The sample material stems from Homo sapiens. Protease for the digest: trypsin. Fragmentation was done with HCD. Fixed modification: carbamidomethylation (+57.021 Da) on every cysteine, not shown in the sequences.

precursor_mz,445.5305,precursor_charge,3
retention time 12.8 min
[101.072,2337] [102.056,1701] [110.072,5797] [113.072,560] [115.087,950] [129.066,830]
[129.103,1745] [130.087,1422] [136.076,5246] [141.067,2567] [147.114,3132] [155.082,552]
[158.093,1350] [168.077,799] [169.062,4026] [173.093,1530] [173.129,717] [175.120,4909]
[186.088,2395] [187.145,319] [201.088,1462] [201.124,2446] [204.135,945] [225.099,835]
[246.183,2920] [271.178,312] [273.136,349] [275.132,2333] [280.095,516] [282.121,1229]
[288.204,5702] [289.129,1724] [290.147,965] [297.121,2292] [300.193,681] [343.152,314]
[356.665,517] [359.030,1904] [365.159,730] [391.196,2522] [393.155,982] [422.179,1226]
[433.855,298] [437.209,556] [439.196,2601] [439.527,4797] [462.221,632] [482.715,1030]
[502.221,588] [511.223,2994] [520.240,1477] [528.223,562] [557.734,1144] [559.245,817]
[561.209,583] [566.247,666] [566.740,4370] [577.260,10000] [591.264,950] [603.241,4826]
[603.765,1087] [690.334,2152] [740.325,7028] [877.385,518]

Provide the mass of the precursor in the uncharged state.
Multiplying (m/z − 1.00728) by 3 gives a neutral mass of 1333.570 Da.

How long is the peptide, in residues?
Residue count: 12.

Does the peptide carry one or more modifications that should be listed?
Yes, list deamidation on Q9.

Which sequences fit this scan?
QGQGSHYGQ(+0.98)TDR
Chance of being right: 99%

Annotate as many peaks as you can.
175.120  y1
290.147  y2
391.196  y3
520.240  y4
577.260  y5
740.325  y6
877.385  y7
439.196  y7++
482.715  y8++
511.223  y9++
603.765  y11++
186.088  b2
559.245  y5-H2O
566.247  y10-H2O++
566.740  y10-NH3++
168.077  b2-H2O
169.062  b2-NH3
297.121  b3-NH3
101.072  a1
158.093  a2
439.527  precursor-H2O+++
225.099  internal SH
282.121  internal GSH
110.072  imm H
136.076  imm Y

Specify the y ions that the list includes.
y1, y2, y3, y4, y5, y6, y7, y8, y9 and y11.